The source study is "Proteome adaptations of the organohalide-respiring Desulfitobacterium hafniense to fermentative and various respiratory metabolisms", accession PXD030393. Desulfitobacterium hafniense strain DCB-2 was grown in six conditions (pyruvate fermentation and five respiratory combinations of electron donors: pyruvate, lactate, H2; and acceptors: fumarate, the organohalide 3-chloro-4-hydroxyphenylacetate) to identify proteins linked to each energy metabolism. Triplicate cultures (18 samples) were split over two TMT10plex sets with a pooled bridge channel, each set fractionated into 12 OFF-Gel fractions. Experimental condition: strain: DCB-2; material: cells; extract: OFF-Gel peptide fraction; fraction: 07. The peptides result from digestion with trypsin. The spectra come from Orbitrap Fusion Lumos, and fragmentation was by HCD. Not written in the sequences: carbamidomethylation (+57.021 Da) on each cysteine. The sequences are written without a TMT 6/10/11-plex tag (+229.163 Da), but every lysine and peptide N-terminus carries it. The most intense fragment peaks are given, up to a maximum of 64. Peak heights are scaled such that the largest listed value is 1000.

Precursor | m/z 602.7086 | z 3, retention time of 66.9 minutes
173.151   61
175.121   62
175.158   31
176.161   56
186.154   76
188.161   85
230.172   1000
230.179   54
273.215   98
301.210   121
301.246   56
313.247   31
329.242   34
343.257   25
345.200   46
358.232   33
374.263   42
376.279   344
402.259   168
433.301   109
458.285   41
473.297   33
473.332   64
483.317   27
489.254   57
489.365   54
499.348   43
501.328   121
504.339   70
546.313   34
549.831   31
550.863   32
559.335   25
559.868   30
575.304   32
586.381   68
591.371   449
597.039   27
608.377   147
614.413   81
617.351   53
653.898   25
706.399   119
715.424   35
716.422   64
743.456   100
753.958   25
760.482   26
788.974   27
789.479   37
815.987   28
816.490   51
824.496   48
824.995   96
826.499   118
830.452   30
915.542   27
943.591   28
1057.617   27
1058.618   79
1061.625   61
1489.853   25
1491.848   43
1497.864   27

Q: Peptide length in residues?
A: 11 residues.

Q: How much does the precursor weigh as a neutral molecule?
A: 1805.104 Da, found by subtracting 1.00728 from the m/z and multiplying the difference by 3.

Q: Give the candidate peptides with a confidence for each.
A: ATVLEKN(deam)SAGK, probability 0.99

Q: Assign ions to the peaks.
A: 230.17 intact tag, 273.22 a1, 301.21 b1, 374.26 a2, 376.28 y1, 402.26 b2, 433.30 y2, 473.30 int(KN(deam)), 473.33 a3, 483.32 b3-H2O, 501.33 b3, 504.34 y3, 550.86 b6++, 591.37 y4, 597.04 p-NH3+++, 608.38 b7++, 614.41 b4, 706.40 y5, 715.42 int(LEKN(deam)), 743.46 b5

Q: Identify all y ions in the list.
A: y1, y2, y3, y4 and y5.